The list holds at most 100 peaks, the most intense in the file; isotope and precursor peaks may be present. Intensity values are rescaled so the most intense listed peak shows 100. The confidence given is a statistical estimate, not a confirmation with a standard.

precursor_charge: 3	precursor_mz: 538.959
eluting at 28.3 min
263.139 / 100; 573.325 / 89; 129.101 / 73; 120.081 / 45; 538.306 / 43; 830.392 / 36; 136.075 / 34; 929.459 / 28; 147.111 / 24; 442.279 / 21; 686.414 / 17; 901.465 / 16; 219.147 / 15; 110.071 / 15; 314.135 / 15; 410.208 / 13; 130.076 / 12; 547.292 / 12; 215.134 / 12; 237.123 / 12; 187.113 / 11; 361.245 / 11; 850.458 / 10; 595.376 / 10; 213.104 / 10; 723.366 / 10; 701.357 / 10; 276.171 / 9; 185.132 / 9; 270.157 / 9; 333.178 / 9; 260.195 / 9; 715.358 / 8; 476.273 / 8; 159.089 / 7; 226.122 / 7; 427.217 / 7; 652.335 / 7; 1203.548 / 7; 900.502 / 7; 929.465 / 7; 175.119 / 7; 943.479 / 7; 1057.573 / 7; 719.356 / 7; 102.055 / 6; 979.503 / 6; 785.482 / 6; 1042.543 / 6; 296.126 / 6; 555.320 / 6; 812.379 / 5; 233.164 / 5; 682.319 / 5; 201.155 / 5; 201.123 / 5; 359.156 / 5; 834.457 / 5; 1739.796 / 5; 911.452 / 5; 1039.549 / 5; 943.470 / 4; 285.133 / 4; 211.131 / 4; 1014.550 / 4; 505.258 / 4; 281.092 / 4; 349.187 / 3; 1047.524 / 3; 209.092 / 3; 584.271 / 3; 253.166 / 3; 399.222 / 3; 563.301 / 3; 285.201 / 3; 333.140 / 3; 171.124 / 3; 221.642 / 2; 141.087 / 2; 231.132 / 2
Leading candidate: DKDKDLDVLPDTLK [99%]
Modified residues: none
Chemical formula: C70H119N17O26
Calculated mass: 1613.8512 Da
Bond coverage: 9 of 13
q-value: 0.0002
Residues the ladder does not order: D1-D3, K4-L6
Fragment matches:
129.101	y1-H2O
147.111	y1
226.122	b2-H2O
260.195	y2
296.126	int PDT-H2O
314.135	int PDT
359.156	b3
361.245	y3
427.217	int LPDT
476.273	y4
555.320	y5-H2O
573.325	y5
584.271	b5-H2O
686.414	y6
715.358	b6
785.482	y7
812.379	b7-H2O
830.392	b7
900.502	y8
901.465	a8
911.452	b8-H2O
929.459	b8
1014.550	a9
1042.543	b9

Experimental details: The digestion used trypsin.